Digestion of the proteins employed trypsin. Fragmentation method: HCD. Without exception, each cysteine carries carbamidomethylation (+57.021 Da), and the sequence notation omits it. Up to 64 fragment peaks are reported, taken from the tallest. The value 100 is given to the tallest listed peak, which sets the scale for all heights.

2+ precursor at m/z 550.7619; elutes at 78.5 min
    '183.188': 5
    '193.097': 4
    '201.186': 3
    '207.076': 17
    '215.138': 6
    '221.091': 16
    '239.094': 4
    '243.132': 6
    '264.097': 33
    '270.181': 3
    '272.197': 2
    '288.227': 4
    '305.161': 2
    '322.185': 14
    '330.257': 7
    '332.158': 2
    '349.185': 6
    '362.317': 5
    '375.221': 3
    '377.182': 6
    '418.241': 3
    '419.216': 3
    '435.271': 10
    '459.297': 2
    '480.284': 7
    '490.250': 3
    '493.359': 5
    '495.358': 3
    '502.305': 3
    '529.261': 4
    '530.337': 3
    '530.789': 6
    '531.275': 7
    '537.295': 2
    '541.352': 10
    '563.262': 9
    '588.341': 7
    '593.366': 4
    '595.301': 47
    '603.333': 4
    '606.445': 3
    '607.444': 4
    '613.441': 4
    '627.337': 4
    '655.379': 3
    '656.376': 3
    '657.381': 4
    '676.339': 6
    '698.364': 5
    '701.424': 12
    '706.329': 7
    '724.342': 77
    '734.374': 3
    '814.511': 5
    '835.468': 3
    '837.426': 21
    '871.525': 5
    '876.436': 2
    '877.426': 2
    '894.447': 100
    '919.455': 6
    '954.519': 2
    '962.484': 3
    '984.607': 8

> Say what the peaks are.
b1+ 207.076, internal LE-CO 215.138, internal LE 243.132, b2+ 264.097, y2-NH3+ 305.161, y2+ 322.185, a3+ 349.185, b3+ 377.182, y3-NH3+ 418.241, y6++ 419.216, y3+ 435.271, y4+ 595.301, y5-H2O+ 706.329, y5+ 724.342, y6+ 837.426, y7-H2O+ 876.436, y7-NH3+ 877.426, y7+ 894.447

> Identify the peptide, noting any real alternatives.
(carb)-YGLECLFR (99%)

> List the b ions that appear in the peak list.
b1, b2 and b3.